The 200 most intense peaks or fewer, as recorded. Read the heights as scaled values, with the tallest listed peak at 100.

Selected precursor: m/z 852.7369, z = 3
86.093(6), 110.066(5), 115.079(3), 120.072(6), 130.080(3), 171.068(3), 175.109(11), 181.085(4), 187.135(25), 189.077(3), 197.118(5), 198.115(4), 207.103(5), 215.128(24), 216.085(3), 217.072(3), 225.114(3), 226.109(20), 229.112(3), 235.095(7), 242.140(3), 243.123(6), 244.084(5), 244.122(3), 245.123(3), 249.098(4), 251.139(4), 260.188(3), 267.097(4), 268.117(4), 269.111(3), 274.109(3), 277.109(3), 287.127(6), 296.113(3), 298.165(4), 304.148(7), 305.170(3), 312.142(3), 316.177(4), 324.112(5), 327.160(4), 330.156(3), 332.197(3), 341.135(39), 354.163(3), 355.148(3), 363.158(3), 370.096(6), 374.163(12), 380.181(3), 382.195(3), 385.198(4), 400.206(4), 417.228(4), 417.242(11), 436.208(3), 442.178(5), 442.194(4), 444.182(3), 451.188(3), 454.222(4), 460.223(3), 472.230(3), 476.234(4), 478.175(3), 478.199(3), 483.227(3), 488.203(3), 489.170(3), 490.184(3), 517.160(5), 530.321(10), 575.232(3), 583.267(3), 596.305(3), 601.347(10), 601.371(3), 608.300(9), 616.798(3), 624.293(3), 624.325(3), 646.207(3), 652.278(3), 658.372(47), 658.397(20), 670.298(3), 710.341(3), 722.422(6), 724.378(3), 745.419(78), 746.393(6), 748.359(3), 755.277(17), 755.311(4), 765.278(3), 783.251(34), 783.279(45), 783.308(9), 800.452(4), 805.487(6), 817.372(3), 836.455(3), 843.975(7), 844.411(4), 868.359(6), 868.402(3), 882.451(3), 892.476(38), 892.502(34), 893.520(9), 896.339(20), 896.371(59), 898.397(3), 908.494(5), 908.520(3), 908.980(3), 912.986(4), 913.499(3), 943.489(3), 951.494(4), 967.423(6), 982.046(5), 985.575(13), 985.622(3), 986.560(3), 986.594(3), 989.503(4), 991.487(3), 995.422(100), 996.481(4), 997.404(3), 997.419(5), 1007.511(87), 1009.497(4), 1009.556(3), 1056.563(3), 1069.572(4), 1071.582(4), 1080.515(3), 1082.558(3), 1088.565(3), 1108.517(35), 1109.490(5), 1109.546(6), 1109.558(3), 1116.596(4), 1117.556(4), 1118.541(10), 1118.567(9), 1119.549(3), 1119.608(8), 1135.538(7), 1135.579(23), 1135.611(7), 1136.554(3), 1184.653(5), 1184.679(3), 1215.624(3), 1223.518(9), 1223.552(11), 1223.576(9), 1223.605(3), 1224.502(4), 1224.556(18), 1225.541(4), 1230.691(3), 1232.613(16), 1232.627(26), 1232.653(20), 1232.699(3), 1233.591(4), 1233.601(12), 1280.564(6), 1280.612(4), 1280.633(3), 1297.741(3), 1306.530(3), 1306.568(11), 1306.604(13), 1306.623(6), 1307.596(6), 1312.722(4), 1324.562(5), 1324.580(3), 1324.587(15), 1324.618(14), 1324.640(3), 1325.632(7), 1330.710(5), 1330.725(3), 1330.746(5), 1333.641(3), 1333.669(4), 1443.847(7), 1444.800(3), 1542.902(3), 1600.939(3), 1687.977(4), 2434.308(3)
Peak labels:
417.242 → y3 +IER
530.321 → y4 +I
601.371 → y5 +A
658.397 → y6 +G
745.419 → y7 +S
892.476 → y8 +F
1007.511 → y9 +D
1135.579 → y10 +Q
1232.627 → y11 +P
1333.669 → y12 +T
646.207 → b5
783.279 → b6 +H
896.371 → b7 +L
995.422 → b8 +V
1108.517 → b9 +I
1223.552 → b10 +D
1324.587 → b11 +T
989.503 → y9-H2O
1117.556 → y10-H2O
1118.541 → y10-NH3
608.300 → y11-NH3^2
765.278 → b6-H2O
1306.568 → b11-H2O
755.277 → a6
1080.515 → a9
442.194 → int. DTPQ
1119.549 → y10-NH3 13C
Candidate: C(+39.99)EPFEHLVIDTPQDFSGAIIER
Assignment confidence: more likely than not, 70%

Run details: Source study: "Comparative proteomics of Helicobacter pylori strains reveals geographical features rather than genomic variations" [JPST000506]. The sample: organism: Helicobacter pylori. enzyme=trypsin.